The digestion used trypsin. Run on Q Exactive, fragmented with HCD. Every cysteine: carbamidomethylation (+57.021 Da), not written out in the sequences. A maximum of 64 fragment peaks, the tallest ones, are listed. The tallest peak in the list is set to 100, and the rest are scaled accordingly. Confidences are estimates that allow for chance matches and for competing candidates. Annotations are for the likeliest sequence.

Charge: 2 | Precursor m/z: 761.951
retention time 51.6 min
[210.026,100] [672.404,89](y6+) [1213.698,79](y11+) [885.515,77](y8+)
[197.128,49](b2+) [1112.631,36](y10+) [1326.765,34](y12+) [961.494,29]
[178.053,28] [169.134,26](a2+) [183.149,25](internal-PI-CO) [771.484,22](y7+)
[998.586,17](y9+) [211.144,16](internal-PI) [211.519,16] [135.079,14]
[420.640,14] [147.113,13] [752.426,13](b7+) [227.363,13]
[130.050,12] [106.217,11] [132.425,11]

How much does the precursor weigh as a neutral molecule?
The value is 1521.887 Da, the product of (m/z − 1.00728) and 2.

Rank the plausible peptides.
{"VPITNINVPSLTVR": "99%"}

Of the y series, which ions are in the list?
y6, y7, y8, y9, y10, y11 and y12.